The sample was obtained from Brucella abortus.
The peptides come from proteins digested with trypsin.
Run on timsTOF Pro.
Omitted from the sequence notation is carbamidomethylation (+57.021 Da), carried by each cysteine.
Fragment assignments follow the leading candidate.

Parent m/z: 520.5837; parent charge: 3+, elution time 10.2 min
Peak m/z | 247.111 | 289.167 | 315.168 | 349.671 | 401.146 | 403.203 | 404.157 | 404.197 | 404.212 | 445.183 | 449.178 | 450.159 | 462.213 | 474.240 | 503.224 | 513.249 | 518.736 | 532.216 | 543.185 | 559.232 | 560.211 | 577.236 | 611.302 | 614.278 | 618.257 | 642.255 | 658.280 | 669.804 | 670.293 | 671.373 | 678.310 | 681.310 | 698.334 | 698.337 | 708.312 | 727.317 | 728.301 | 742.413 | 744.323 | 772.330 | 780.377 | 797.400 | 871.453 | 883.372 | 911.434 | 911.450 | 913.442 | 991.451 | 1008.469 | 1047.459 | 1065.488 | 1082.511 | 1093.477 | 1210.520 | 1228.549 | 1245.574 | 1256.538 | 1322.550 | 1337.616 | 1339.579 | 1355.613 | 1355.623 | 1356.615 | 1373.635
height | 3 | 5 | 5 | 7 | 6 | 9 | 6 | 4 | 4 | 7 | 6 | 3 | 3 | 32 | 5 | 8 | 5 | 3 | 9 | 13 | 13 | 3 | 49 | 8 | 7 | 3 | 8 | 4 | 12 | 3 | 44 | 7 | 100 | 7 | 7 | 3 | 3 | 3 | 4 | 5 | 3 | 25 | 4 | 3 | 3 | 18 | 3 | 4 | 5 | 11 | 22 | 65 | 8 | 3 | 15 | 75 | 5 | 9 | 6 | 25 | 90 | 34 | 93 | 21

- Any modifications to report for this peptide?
  Nope.

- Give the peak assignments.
  289.167 [y(2) +NR]; 403.203 [y(3) +N]; 474.240 [y(4) +A]; 611.302 [y(5) +H]; 698.334 [y(6) +S]; 349.671 [y(6)++]; 797.400 [y(7) +V]; 911.450 [y(8) +N]; 513.249 [y(9)++ +N]; 1082.511 [y(10) +G]; 1245.574 [y(11) +Y]; 1373.635 [y(12) +Q]; 315.168 [b(3) +SVQ]; 681.310 [y(6)-NH3]; 780.377 [y(7)-NH3]; 1008.469 [y(9)-NH3]; 1065.488 [y(10)-NH3]; 1228.549 [y(11)-NH3]; 614.278 [y(11)-H2O++]; 1355.623 [y(12)-H2O]; 1356.615 [y(12)-NH3]; 678.310 [y(12)-H2O++]; 449.178 [int YGNN]

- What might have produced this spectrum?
  SVQYGNNVSHANNR, near certain, 99%

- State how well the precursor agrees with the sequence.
  Referenced to the computed m/z of 520.5818, the error is +3.6 ppm.

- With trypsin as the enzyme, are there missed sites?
  Zero missed sites.